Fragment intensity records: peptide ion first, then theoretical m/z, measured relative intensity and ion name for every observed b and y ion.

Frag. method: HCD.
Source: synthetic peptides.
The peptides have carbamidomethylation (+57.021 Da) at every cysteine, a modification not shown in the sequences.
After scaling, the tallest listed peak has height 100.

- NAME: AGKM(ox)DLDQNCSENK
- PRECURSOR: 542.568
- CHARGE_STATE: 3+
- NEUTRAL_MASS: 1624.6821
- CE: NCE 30
M/Z	relative abundance	ion
129.066	17	b(2)
147.113	46	y(1)
261.156	68	y(2)
374.171	44	b(7)++
376.156	17	y(6)++
390.198	20	y(3)
438.200	29	b(8)++
477.230	100	y(4)
519.223	74	b(5)
632.307	47	b(6)
637.261	89	y(5)
747.334	55	b(7)
751.304	96	y(6)
875.393	26	b(8)
879.362	29	y(7)

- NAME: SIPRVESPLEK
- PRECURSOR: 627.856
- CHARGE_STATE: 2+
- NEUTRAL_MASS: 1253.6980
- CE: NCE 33
M/Z	relative abundance	ion
147.113	100	y(1)
201.123	47	b(2)
276.155	44	y(2)
433.740	17	b(8)++
486.292	19	y(4)
527.798	64	y(9)++
573.324	23	y(5)
682.388	27	b(6)
769.420	47	b(7)
979.557	50	b(9)
1054.589	28	y(9)
1108.600	50	b(10)

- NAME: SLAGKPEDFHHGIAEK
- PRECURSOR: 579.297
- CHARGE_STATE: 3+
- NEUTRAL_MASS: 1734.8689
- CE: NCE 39
M/Z	relative abundance	ion
147.113	52	y(1)
201.123	100	b(2)
259.153	2	y(5)++
272.160	13	b(3)
276.155	21	y(2)
327.682	13	y(6)++
329.182	7	b(4)
347.193	40	y(3)
396.212	10	y(7)++
457.277	3	b(5)
460.277	10	y(4)
469.746	7	y(8)++
517.298	50	y(5)
527.259	11	y(9)++
591.781	8	y(10)++
610.296	4	b(11)++
638.807	8	b(12)++
640.307	54	y(11)++
654.357	69	y(6)
695.349	4	b(13)++
704.354	4	y(12)++
732.865	4	y(13)++
768.384	4	y(14)++
791.416	19	y(7)
798.399	6	b(8)
938.484	14	y(8)
945.468	5	b(9)
1053.511	13	y(9)
1082.526	7	b(10)
1182.554	10	y(10)
1279.607	33	y(11)

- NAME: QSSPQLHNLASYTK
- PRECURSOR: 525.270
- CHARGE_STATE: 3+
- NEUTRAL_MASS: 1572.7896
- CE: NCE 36
M/Z	relative abundance	ion
147.113	100	y(1)
216.098	12	b(2)
248.160	71	y(2)
400.183	8	b(4)
411.224	28	y(3)
467.243	35	y(8)++
498.256	51	y(4)
523.785	23	y(9)++
569.293	67	y(5)
636.341	44	y(11)++
679.857	10	y(12)++
682.377	39	y(6)
796.420	66	y(7)
933.479	44	y(8)
1046.563	18	y(9)

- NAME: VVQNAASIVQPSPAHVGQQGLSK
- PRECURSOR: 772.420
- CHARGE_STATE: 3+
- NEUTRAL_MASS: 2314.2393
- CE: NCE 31
M/Z	relative abundance	ion
147.113	21	y(1)
199.144	34	b(2)
234.145	33	y(2)
327.203	24	b(3)
347.229	4	y(3)
404.250	9	y(4)
441.246	10	b(4)
477.262	10	y(9)++
512.283	26	b(5)
561.307	32	y(11)++
583.320	5	b(6)
653.349	86	y(13)++
717.378	34	y(14)++
717.389	34	y(7)
750.402	6	b(15)++
766.913	29	y(15)++
816.457	21	y(8)
823.455	13	y(16)++
866.971	46	y(17)++
902.489	36	y(18)++
938.008	17	y(19)++
953.516	13	y(9)
995.029	22	y(20)++
1059.059	9	y(21)++
1121.606	27	y(11)
1208.638	7	y(12)
1305.691	100	y(13)
1532.818	10	y(15)

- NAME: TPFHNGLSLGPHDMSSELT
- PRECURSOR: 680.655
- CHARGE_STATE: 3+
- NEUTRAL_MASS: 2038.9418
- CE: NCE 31
M/Z	relative abundance	ion
120.066	77	y(1)
199.108	9	b(2)
233.150	24	y(2)
346.176	6	b(3)
384.195	1	b(7)++
483.235	14	b(4)
512.764	2	b(10)++
597.278	11	b(5)
629.820	13	b(12)++
637.290	2	y(12)++
654.299	7	b(6)
687.333	58	b(13)++
752.854	34	b(14)++
767.383	11	b(7)
796.370	42	b(15)++
839.886	22	b(16)++
847.894	1	y(16)++
854.416	12	b(8)
904.407	100	b(17)++
960.949	13	b(18)++
967.500	8	b(9)
969.954	1	y(18)++
1024.521	11	b(10)
1258.633	3	b(12)

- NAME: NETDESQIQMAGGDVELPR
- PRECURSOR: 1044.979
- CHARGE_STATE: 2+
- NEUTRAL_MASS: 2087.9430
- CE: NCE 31
M/Z	relative abundance	ion
175.119	43	y(1)
244.093	31	b(2)
272.172	49	y(2)
345.140	14	b(3)
385.256	29	y(3)
457.241	3	y(9)++
460.167	16	b(4)
514.298	16	y(4)
589.210	13	b(5)
613.367	44	y(5)
676.242	8	b(6)
707.361	9	y(13)++
728.394	7	y(6)
785.415	13	y(7)
804.301	13	b(7)
842.437	88	y(8)
913.474	79	y(9)
917.385	10	b(8)
1172.573	100	y(11)
1176.484	2	b(10)
1285.657	62	y(12)
1413.715	22	y(13)
1500.748	33	y(14)
1629.790	7	y(15)
1744.817	8	y(16)
1845.865	4	y(17)

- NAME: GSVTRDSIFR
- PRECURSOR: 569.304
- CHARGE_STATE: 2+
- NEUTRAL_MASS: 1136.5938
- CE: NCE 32
M/Z	relative abundance	ion
145.061	6	b(2)
175.119	100	y(1)
244.129	9	b(3)
322.187	16	y(2)
345.177	7	b(4)
397.219	4	y(6)++
447.743	4	y(7)++
497.277	7	y(8)++
501.278	10	b(5)
522.303	61	y(4)
540.793	61	y(9)++
616.305	40	b(6)
637.330	32	y(5)
703.337	18	b(7)
816.421	50	b(8)
894.479	11	y(7)
963.489	53	b(9)

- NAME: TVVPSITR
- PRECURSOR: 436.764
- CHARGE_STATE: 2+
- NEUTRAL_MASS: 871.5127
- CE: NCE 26
M/Z	relative abundance	ion
175.119	2	y(1)
201.123	70	b(2)
238.645	1	y(4)++
276.167	1	y(2)
287.171	35	y(5)++
300.192	9	b(3)
336.706	11	y(6)++
389.251	1	y(3)
397.245	1	b(4)
476.283	6	y(4)
573.336	100	y(5)
672.404	36	y(6)
771.472	1	y(7)

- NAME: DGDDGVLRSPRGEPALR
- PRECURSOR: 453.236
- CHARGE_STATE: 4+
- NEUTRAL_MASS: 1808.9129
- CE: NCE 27
M/Z	relative abundance	ion
173.056	14	b(2)
175.119	11	y(1)
228.650	3	y(4)++
288.083	4	b(3)
288.203	9	y(2)
359.240	3	y(3)
380.220	4	y(10)+++
399.733	2	y(7)++
417.914	23	y(11)+++
448.259	6	y(8)++
450.937	10	y(12)+++
456.293	7	y(4)
469.944	75	y(13)+++
491.775	4	y(9)++
508.286	100	y(14)+++
546.629	97	y(15)+++
565.636	71	y(16)+++

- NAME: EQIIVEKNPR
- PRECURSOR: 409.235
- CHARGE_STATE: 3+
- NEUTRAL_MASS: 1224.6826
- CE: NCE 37
M/Z	relative abundance	ion
136.589	1	y(2)++
175.119	20	y(1)
257.658	8	y(4)++
258.108	7	b(2)
272.172	49	y(2)
322.180	8	y(5)++
371.193	3	b(3)
371.714	22	y(6)++
386.215	34	y(3)
428.256	9	y(7)++
484.798	1	y(8)++
514.310	72	y(4)
643.352	100	y(5)
742.421	71	y(6)
855.505	13	y(7)

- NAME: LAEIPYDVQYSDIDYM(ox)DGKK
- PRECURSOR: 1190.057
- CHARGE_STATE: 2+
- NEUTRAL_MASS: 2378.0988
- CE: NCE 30
M/Z	relative abundance	ion
147.113	2	y(1)
185.128	44	b(2)
314.171	100	b(3)
332.229	10	y(3)
427.255	9	b(4)
594.292	2	y(5)
757.355	14	y(6)
802.398	3	b(7)
846.875	3	y(14)++
872.382	11	y(7)
976.933	29	y(16)++
985.466	8	y(8)
1100.493	4	y(9)
1187.525	15	y(10)
1350.588	11	y(11)
1478.647	7	y(12)
1577.715	6	y(13)
1952.858	2	y(16)